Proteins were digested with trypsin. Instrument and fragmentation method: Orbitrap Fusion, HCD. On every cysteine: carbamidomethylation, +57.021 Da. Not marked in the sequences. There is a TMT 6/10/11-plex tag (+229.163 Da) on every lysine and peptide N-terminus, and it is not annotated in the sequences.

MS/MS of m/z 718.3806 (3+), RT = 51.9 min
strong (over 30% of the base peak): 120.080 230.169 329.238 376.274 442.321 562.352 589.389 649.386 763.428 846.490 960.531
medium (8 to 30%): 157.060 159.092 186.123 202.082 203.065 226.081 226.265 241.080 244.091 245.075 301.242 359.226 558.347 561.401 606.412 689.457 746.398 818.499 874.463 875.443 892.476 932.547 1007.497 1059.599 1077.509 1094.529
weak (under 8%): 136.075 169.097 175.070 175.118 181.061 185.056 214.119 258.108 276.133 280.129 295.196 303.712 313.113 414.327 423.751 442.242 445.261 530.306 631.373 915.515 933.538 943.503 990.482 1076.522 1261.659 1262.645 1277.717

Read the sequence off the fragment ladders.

Since the precursor at m/z 718.3806 has charge 3+, its neutral mass is 2152.120 Da.

Starting from water plus a proton (19.018), the y series reads from the C-terminus:
y1 376.274: +357.256 = K(+229.16)
y2 562.352: +186.078 = W
y3 649.386: +87.034 = S
y4 763.428: +114.042 = N
y5 892.476: +129.048 = E
y6 1007.497: +115.021 = D
y7 1094.529: +87.032 = S
Interval from the last y ion to the full peptide (MH+): 1058.60 = an open gap

Take a proton (1.007) as the start and read the b series from the N-terminus:
b1 329.238: +328.231 = V with the terminal +229.16
b2 442.321: +113.083 = L/I
b3 589.389: +147.068 = F
b5 846.490: +257.101 = a gap consistent with A + W, or C(+57.02) + P, or E + Q
b6 960.531: +114.041 = N
b7 1059.599: +99.068 = V
b9 1261.659: +202.060 = a gap consistent with A + M, or D + S

From these steps alone: VLF<257.101>NVSDENSWK. L is written for L/I.

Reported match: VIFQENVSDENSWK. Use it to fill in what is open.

257.101 = QE (calculated 257.101)
Its calculated mass is 2152.121 Da, and the precursor gives 2152.120.

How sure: 0.99
Marked peaks:
y1 +K 376.274
y2 +W 562.352
y3 +S 649.386
y4 +N 763.428
y5 +E 892.476
y6 +D 1007.497
y7 +S 1094.529
b1 +V 329.238
b2 +I 442.321
b3 +F 589.389
b5 +QE 846.490
b6 +N 960.531
b7 +V 1059.599
b9 +SD 1261.659
y3-H2O 631.373
y4-NH3 746.398
y5-H2O 874.463
y5-NH3 875.443
y7-H2O 1076.522
y7-NH3 1077.509
b6-NH3 943.503
a1 301.242
a2 414.327
a5 818.499
internal SD-CO 175.070
internal SD-H2O 185.056
internal NV-CO 186.123
internal NS 202.082
internal SD 203.065
internal NV 214.119
internal EN-H2O 226.081
internal EN 244.091
internal DE 245.075
internal QE 258.108
internal FQ 276.133
immonium F 120.080
immonium W 159.092
intact tag 230.169